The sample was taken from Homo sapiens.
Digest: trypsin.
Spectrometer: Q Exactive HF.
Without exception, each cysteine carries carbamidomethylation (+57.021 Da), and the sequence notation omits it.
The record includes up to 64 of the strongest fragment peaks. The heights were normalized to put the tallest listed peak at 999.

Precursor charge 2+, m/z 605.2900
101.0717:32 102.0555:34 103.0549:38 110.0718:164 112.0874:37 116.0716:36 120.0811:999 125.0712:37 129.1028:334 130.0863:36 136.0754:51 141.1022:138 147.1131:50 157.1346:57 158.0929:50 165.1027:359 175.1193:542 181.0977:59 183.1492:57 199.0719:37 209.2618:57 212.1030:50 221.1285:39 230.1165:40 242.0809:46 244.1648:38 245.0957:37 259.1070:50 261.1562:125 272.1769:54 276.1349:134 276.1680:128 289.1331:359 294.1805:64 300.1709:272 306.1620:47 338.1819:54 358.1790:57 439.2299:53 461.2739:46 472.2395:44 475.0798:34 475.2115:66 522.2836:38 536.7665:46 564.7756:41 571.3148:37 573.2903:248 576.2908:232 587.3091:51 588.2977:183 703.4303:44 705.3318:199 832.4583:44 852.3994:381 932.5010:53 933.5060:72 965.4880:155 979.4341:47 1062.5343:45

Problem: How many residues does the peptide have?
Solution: Length: 9 residues.

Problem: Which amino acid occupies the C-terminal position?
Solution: Residue: arginine (R).

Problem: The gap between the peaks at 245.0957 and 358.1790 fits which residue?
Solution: Gap of 113.0833 observed, consistent with residue mass 113.0841 for leucine or isoleucine (L/I).

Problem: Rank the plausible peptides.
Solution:
1. M[+15.9949]PLFEHYTR	very high

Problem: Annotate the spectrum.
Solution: 175.1193 (y1) | 276.1680 (y2) | 439.2299 (y3) | 576.2908 (y4) | 705.3318 (y5) | 852.3994 (y6) | 965.4880 (y7) | 1062.5343 (y8) | 245.0957 (b2) | 358.1790 (b3) | 158.0929 (y1-NH3) | 181.0977 (b2-CH4SO) | 294.1805 (b3-CH4SO) | 573.2903 (p-CH4SO^2) | 102.0555 (immonium E) | 110.0718 (immonium H) | 112.0874 (immonium R-NH3) | 120.0811 (immonium F) | 136.0754 (immonium Y)

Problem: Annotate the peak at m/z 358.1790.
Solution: What appears at m/z 358.1790 is b3, namely the first 3 residues (MPL), charge 1+.